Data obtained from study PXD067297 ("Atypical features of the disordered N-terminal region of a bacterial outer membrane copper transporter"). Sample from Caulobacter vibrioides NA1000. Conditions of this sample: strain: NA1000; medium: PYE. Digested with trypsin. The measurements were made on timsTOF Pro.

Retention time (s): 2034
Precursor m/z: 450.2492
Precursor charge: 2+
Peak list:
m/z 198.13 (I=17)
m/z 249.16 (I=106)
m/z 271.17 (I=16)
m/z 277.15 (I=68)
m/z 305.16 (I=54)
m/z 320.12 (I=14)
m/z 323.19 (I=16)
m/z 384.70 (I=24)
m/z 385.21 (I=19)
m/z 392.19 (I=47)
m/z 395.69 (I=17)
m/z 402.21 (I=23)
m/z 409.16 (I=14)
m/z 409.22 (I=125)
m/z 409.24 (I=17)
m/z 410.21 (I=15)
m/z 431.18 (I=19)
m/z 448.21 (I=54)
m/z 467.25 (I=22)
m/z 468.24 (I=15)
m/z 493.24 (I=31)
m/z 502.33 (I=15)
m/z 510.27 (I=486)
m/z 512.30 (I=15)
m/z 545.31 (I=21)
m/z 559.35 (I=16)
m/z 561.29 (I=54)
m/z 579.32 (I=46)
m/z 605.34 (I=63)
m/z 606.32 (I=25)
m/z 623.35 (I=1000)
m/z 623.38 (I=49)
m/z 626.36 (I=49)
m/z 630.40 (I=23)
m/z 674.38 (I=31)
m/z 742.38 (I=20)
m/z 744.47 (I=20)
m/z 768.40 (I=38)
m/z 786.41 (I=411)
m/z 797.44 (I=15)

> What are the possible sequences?
LYLTSFR 0.99

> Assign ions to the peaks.
249.16: a2 | 277.15: b2 | 305.16: y2-NH3 | 384.70: y6-H2O++ | 392.19: y3-NH3 | 409.22: y3 | 493.24: y4-NH3 | 510.27: y4 | 605.34: y5-H2O | 606.32: y5-NH3 | 623.35: y5 | 768.40: y6-H2O | 786.41: y6

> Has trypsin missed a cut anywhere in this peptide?
There are none.

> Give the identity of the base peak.
You are looking at y5 at m/z 623.35, which corresponds to the last 5 residues (LTSFR), charge 1+.

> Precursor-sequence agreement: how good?
The calculated m/z is 450.2529, so the error is -8.2 ppm.